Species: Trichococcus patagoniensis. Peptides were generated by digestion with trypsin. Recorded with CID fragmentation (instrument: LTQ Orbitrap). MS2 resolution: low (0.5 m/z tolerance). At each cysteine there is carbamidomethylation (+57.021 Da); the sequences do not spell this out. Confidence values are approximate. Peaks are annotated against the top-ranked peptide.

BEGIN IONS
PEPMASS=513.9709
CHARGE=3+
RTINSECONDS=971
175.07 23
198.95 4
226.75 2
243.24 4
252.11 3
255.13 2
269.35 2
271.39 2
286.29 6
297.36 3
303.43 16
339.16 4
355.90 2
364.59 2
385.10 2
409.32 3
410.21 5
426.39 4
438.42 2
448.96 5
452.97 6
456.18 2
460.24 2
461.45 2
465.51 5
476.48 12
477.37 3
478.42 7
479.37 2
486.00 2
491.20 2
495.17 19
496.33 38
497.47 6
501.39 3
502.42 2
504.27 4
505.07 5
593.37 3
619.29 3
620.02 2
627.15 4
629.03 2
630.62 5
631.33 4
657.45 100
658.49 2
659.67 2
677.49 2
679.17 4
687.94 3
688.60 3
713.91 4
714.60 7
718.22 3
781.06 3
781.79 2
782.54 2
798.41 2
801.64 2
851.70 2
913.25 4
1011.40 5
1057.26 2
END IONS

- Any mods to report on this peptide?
  No, none.

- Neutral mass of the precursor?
  Taking the proton mass 1.00728 off the m/z and then multiplying by 3 gives 1538.891 Da.

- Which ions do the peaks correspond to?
  - 175.07: y1
- 303.43: y2
- 631.33: y5
- 593.37: y11^2
- 657.45: y13^2
- 713.91: y14^2
- 476.48: y14^3
- 619.29: b13^2

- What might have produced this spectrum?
  ILGAQAIGKGNVDKR
Match probability: 99%

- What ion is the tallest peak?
  It is y13^2 at m/z 657.45: the last 13 residues (GAQAIGKGNVDKR), charge 2+.

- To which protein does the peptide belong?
  NADPH-dependent 2,4-dienoyl-CoA reductase/sulfur reductase-like enzyme (C8U37_10848, A0A2T5IKY5), residues 387 to 401.

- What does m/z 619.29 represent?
  The identity of the m/z 619.29 peak is b13^2: the first 13 residues (ILGAQAIGKGNVD), charge 2+.